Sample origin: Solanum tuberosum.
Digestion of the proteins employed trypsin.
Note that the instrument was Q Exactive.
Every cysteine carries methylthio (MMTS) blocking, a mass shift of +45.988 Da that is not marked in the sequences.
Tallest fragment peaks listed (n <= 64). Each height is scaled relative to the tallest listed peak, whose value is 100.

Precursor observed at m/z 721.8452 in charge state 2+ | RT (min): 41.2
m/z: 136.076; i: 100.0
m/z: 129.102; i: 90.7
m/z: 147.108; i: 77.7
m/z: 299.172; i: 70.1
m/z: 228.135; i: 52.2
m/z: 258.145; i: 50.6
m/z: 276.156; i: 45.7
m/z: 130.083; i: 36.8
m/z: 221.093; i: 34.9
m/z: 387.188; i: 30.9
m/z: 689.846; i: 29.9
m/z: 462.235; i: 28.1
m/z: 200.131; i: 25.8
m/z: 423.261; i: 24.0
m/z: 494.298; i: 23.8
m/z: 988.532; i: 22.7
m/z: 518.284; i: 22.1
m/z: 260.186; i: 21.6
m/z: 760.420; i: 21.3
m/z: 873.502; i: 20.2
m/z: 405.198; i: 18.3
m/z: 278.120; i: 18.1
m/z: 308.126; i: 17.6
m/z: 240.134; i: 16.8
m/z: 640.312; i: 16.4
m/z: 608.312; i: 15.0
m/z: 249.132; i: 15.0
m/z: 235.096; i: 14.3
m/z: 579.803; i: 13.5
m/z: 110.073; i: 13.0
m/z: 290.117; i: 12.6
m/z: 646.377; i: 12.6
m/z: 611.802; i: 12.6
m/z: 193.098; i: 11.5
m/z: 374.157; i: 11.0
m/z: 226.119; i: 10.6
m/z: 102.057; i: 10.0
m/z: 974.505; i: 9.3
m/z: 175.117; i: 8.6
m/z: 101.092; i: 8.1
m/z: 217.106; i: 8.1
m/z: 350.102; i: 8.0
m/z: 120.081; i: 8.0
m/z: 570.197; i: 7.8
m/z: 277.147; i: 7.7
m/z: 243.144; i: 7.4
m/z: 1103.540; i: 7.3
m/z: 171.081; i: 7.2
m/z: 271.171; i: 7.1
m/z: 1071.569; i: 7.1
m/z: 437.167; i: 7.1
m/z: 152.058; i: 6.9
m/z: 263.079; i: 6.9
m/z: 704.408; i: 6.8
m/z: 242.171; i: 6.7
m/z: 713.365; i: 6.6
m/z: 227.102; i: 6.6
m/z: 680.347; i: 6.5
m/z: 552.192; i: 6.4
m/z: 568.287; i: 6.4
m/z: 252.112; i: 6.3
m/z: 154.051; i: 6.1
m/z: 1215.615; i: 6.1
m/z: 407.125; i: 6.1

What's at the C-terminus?
K, lysine.

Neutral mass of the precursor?
Mass (neutral) 1441.676 Da, computed as (m/z − 1.00728) × 2.

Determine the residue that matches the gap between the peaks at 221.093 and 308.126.
Difference 87.033, in line with serine (S) (residue mass 87.032).

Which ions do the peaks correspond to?
129.102 y1-H2O+
136.076 imm. Y
193.098 a2+
221.093 b2+
258.145 y2-H2O+
276.156 y2+
290.117 b3-H2O+
308.126 b3+
350.102 SM[Oxidation]D internal
387.188 y3-H2O+
405.198 y3+
407.125 GSM[Oxidation]D internal
518.284 y4+
568.287 y9++
579.803 y10-CH4SO++
608.312 y11-CH4SO++
611.802 y10++
640.312 y11++
646.377 y5+
689.846 p-CH4SO++
760.420 y6+
873.502 y7+
988.532 y8+
1071.569 y9-CH4SO+
1103.540 b10-CH4SO+
1215.615 y11-CH4SO+

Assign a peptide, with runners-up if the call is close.
YGSM[Oxidation]DLNKLEEK (prob. 99%)

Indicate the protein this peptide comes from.
Alpha-1,4 glucan phosphorylase L-1 isozyme, chloroplastic/amyloplastic (P04045), residues 467 to 478; the same sequence is also encoded elsewhere (other genes: 1).

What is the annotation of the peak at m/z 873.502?
Identity of m/z 873.502: y7+ - the last 7 residues (LNKLEEK), charge 1+.

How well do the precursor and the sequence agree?
That is an error of 0.0 ppm, since the calculated m/z is 721.8452.

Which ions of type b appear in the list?
b2 and b3.